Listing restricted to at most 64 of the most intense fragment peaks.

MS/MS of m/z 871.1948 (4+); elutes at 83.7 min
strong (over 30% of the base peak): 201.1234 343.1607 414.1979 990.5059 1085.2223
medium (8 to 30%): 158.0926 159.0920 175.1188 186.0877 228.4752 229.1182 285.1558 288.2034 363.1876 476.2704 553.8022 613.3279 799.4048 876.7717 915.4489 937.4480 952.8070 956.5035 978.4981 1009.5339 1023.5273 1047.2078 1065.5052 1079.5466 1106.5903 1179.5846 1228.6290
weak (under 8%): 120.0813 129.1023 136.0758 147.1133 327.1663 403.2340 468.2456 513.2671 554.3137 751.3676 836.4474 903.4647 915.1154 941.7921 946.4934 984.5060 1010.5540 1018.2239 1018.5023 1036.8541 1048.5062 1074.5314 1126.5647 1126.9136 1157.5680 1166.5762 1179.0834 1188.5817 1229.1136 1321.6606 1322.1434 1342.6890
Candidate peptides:
  DINAVLIDMERQGDVYRQGTTPPIWHLTDK (prob. 0.99)
Explained intensity: 71% | Backbone bonds with an ion: 15 of 29 | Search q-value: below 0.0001 | Protein match: Double-stranded RNA-specific adenosine deaminase (ADAR, P55265)
Peak annotations: [(147.1133, "y1"), (363.1876, "y3"), (476.2704, "y4"), (613.3279, "y5"), (799.4048, "y6"), (1009.5339, "y8"), (1106.5903, "y9"), (553.8022, "y9(2+)"), (956.5035, "y16(2+)"), (876.7717, "y22(3+)"), (915.1154, "y23(3+)"), (952.8070, "y24(3+)"), (990.5059, "y25(3+)"), (1023.5273, "y26(3+)"), (1047.2078, "y27(3+)"), (1085.2223, "y28(3+)"), (229.1182, "b2"), (343.1607, "b3"), (414.1979, "b4"), (513.2671, "b5"), (1188.5817, "b21(2+)"), (129.1023, "y1-H2O"), (836.4474, "b8-H2O"), (1179.5846, "b21-H2O(2+)"), (201.1234, "a2"), (158.0926, "int NA-CO"), (186.0877, "int NA"), (285.1558, "int NAV"), (136.0758, "imm(Y)"), (159.0920, "imm(W)"), (915.4489, "y23(3+) 13C")]

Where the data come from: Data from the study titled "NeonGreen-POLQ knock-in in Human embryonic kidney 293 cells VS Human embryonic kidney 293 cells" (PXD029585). The sample was taken from Homo sapiens. Experimental condition: strain: HEK-293T; material: nuclear extract; extract: mNeonGreen-Trap immunoprecipitation. Digestion of the proteins employed trypsin. Instrument: Orbitrap Exploris 480, HCD.